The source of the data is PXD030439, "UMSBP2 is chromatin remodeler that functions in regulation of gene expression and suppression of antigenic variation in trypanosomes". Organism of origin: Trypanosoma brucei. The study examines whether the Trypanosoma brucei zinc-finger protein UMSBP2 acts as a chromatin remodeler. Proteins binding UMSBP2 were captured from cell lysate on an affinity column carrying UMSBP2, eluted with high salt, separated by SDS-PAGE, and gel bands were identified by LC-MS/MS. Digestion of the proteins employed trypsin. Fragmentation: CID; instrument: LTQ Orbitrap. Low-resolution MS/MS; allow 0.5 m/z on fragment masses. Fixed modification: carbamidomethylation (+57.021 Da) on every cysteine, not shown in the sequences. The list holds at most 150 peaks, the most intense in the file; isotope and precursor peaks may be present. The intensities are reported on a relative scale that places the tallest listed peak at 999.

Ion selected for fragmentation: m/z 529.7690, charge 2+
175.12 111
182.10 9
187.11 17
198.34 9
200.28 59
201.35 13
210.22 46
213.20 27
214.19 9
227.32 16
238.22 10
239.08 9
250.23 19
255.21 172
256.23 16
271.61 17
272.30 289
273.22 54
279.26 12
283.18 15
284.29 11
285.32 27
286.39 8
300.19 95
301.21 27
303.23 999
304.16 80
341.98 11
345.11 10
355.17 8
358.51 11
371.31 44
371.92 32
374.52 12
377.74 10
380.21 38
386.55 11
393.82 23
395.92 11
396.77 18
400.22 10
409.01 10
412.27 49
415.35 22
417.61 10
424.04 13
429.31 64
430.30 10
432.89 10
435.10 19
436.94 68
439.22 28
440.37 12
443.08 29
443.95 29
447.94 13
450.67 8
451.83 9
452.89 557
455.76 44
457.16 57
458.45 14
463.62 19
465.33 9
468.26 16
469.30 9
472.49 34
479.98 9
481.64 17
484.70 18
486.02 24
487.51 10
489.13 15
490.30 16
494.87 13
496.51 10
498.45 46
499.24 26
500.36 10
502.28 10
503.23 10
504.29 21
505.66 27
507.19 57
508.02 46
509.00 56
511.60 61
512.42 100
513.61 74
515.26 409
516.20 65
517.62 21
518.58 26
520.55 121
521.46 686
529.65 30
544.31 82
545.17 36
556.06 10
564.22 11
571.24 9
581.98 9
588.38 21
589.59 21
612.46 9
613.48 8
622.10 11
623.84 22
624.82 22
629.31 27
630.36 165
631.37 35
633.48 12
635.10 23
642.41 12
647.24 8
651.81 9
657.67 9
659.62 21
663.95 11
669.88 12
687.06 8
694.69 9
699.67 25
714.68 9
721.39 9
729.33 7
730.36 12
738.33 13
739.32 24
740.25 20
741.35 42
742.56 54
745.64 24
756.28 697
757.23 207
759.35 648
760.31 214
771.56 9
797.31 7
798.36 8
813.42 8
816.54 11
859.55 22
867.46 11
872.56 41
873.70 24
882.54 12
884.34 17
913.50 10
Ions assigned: y1 175.12, y2 303.23, y4 515.26, y5 630.36, y6 759.35, b2 300.19, b3 429.31, b4 544.31, b6 756.28, y6-H2O 741.35, a2 272.30, p-H2O++ 520.55, b3 M+1 430.30, y4 M+1 516.20, b4 M+1 545.17, y5 M+1 631.37, b6 M+1 757.23, y6 M+1 760.31
ID: WIEDPDKR
Posterior probability: 99%
Mods: none; Elemental formula: C47H71N13O15; Error: +4.0 ppm; Source protein: Probable eukaryotic initiation factor 4A (Tb10.61.2130, Q388E8); Protein positions: 393-400; Taxon: Trypanosoma brucei; Precursor neutral mass: 1057.523 Da; Order not fixed by the main ion series: W1-I2, P5-D6